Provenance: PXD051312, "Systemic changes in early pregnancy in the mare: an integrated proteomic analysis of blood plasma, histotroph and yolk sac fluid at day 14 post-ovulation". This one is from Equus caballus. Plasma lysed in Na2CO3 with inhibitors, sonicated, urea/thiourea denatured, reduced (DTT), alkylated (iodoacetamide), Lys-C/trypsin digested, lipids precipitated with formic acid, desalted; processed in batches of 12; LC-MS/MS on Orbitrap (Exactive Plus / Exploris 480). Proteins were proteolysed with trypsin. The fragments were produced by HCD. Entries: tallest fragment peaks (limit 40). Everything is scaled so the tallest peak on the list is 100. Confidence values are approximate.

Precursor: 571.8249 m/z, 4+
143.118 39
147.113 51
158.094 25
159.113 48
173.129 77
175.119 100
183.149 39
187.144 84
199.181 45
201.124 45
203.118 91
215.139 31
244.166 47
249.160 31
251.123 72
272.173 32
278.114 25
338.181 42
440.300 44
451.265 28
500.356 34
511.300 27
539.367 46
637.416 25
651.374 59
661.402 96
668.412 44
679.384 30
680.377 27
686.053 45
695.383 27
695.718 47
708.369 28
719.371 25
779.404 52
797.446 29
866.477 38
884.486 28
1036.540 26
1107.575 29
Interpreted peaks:
- y1, 147.113
- y11 2+, 651.374
- b4, 440.300
- b5, 539.367
- b6, 668.412
- b7, 797.446
- b8, 884.486
- b8-H2O, 866.477
- b13-H2O 2+, 680.377
Candidate peptides:
1. IRGIVEESVTGVHRLYQLSK (90%)
Formula: C101H170N30O30; Calculated mass: 2283.2699 Da; Error: +0.3 ppm; Intensity explained: 21%; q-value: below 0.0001; Protein match: Adenosylhomocysteinase like 1 (AHCYL1, A0A3Q2LCZ6); Protein positions: 372-391; Protein's organism: Equus caballus; Measured neutral mass: 2283.270 Da; Order taken from the database: I1-I4, T10-S19
Likely co-fragmented peptide: FMETVAEKALQEYR, 3+, precursor 572.29. Ions: y1 175.119, y2 338.181, y5 708.369, y6 779.404, y8 1036.540, y9 1107.575